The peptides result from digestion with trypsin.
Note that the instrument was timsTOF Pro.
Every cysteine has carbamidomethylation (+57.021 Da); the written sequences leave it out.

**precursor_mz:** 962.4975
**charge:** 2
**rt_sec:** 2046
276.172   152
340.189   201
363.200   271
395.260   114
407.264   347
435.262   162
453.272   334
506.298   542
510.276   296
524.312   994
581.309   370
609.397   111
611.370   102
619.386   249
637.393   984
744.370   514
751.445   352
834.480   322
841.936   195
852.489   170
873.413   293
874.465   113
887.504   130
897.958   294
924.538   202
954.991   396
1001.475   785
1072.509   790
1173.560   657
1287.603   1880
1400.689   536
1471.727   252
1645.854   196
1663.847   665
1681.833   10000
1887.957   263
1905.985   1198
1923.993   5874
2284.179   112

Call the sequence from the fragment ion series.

The 2+ precursor at m/z 962.4975 corresponds to a neutral mass of 1922.980 Da.

Take water plus a proton (19.018) as the start and read the y series from the C-terminus:
y2 276.172: +257.154 = a gap that could be E + K, or R + T
y3 363.200: +87.028 = S
y4 510.276: +147.076 = F
y5 581.309: +71.033 = A
y6 744.370: +163.061 = Y
y7 873.413: +129.043 = E
y8 1001.475: +128.062 = Q
y9 1072.509: +71.034 = A
y10 1173.560: +101.051 = T
y11 1287.603: +114.043 = N
y12 1400.689: +113.086 = L/I
y13 1471.727: +71.038 = A
Spacing between the final y ion and MH+: 452.26 = an unresolved gap

b-ion ladder, read starting at the N-terminus, from a single proton (1.007):
b? 340.189: +339.182 = an unresolved gap
b? 453.272: +113.083 = L/I
b? 524.312: +71.040 = A
b? 637.393: +113.081 = L/I
b? 751.445: +114.052 = N
b? 852.489: +101.044 = T

Partial sequence: [339.182]LALNTAQEYAFS[257.154]. Any L could be I.

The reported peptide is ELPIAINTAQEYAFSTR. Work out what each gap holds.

ELP accounts for the 339.182 gap (calc. 339.179).
TR accounts for the 257.154 gap (calc. 257.149).
Its calculated mass is 1922.974 Da, and the precursor gives 1922.980.

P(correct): 99%
Assignments:
y2: 276.172
y3: 363.200
y4: 510.276
y5: 581.309
y6: 744.370
y7: 873.413
y8: 1001.475
y9: 1072.509
y10: 1173.560
y11: 1287.603
y12: 1400.689
y13: 1471.727
b3: 340.189
b4: 453.272
b5: 524.312
b6: 637.393
b7: 751.445
b8: 852.489
y15-H2O: 1663.847
b4-H2O: 435.262
b5-H2O: 506.298
b6-H2O: 619.386
b8-H2O: 834.480
a6: 609.397
precursor: 1923.993